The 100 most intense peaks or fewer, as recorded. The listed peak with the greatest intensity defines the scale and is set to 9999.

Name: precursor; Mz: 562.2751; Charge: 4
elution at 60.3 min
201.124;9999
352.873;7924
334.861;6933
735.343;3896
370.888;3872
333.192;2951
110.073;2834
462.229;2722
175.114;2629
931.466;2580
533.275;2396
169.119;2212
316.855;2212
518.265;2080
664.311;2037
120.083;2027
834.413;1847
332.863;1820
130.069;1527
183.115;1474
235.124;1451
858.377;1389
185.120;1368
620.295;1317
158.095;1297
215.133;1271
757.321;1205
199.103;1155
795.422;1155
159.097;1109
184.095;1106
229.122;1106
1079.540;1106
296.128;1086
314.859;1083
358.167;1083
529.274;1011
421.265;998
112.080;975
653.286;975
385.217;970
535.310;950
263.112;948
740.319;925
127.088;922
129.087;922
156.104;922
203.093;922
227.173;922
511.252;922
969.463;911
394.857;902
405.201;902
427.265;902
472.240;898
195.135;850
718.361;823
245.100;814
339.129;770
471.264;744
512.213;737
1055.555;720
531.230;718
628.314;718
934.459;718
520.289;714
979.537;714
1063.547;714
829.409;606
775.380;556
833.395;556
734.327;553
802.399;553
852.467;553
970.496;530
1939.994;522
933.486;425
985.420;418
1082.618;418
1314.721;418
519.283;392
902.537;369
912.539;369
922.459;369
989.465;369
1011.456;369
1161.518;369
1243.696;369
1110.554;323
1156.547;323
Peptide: DLEVEHFDTKTPVAMAEGTR [0.99]
Modified residues: none
Mass error: +1.2 ppm
Bond coverage: 10 of 19
Protein: Uracil phosphoribosyltransferase (upp, P58998)
Residues: 46-65
Taxon: Corynebacterium glutamicum
Order not shown by the fragments: D1-L2, V4-D8, T9-T11, G18-R20
Peaks accounted for: 201.124 a2, 735.343 y7, 333.192 y3, 110.073 H immonium, 462.229 y4, 931.466 y9, 533.275 y5, 664.311 y6, 120.083 F immonium, 834.413 y8, 158.095 y1-NH3, 229.122 b2, 358.167 b3, 985.420 b8

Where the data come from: organism=Corynebacterium glutamicum ATCC 13032. Conditions of this sample: strain: ATCC 13032; genotype: wild type; material: cells; medium: glucose minimal medium; time: late exponential phase; treatment: regular iron; dose: 36 µM iron. The proteins had been digested by trypsin. Tandem mass spectra were obtained on TripleTOF 6600.